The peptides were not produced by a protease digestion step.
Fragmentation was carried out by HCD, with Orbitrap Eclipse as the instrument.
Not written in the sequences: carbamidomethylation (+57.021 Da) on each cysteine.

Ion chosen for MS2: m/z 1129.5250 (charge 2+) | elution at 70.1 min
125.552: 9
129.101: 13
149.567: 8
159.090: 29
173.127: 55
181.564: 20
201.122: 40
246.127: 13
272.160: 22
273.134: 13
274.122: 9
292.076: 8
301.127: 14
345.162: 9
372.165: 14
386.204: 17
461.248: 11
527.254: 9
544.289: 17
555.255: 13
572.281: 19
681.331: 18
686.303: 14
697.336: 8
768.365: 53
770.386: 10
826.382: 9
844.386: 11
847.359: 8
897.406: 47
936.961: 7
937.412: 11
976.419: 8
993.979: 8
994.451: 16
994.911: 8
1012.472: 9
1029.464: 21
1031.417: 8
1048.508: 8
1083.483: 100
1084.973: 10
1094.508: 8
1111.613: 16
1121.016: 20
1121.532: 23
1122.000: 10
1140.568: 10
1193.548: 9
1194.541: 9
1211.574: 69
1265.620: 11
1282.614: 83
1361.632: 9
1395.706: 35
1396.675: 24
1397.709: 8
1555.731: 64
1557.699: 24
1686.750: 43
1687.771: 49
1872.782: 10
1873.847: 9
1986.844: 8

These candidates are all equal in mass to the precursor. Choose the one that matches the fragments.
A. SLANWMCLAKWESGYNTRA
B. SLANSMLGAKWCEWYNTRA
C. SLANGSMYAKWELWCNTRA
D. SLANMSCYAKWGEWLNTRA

Result: A, SLANWMCLAKWESGYNTRA. Series b and y, matched ions: 17 for A, 5 for B, 5 for C and 5 for D.

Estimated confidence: 99%
Fragment ions: y4 at 461.248; y6 at 681.331; y7 at 768.365; y8 at 897.406; y9 at 1083.483; y10 at 1211.574; y11 at 1282.614; y12 at 1395.706; y13 at 1555.731; y14 at 1686.750; y17(2+) at 1029.464; b2 at 201.122; b3 at 272.160; b4 at 386.204; b5 at 572.281; b8 at 976.419; b11 at 1361.632; y10-18 at 1193.548; y10-17 at 1194.541; b5-17 at 555.255; b6-17 at 686.303; a2 at 173.127; a5 at 544.289; parent-17(2+) at 1121.016; int CL-28 at 246.127; int NW-28 at 273.134; int CL at 274.122; int MC at 292.076; int NW at 301.127; int ANW at 372.165; imm(W) at 159.090